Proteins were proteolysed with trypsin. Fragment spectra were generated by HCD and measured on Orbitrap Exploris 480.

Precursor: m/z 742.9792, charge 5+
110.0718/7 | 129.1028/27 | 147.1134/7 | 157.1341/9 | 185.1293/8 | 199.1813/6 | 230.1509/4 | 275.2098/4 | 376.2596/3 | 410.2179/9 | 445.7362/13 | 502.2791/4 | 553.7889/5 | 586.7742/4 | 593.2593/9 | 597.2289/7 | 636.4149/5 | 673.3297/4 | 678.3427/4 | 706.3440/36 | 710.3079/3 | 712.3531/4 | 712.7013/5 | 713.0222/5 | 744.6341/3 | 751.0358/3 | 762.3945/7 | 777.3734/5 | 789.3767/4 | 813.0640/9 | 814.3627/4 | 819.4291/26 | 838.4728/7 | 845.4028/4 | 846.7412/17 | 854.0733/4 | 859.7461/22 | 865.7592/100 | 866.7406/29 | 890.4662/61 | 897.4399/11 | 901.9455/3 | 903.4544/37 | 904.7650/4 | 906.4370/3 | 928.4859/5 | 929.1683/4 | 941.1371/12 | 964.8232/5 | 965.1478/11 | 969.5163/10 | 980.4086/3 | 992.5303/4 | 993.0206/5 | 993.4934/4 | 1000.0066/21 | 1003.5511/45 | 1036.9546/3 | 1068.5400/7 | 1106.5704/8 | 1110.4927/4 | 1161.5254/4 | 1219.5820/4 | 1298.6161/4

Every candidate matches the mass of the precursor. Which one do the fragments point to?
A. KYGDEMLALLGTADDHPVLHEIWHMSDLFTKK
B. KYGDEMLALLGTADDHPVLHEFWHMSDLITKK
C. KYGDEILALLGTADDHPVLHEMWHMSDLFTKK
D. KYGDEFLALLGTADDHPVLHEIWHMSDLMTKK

C = KYGDEILALLGTADDHPVLHEMWHMSDLFTKK. b and y ions that find a matching peak: 11 for A, 6 for B, 30 for C and 4 for D.

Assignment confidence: confident
Fragment annotation: y1 147.1134; y2 275.2098; y3 376.2596; y5 636.4149; y7 838.4728; y8 969.5163; y9 1106.5704; y9++ 553.7889; y11++ 712.3531; y13++ 845.4028; y14++ 901.9455; y16++ 1000.0066; y17++ 1068.5400; y17+++ 712.7013; y18+++ 751.0358; y19+++ 789.3767; y20+++ 813.0640; y21+++ 846.7412; y22+++ 865.7592; y23+++ 903.4544; y24+++ 941.1371; y25+++ 964.8232; b5 593.2593; b6 706.3440; b7 819.4291; b7++ 410.2179; b8 890.4662; b8++ 445.7362; b9 1003.5511; b9++ 502.2791; y1-H2O 129.1028; LA-CO internal 157.1341; LA internal 185.1293; TK internal 230.1509; imm. H 110.0718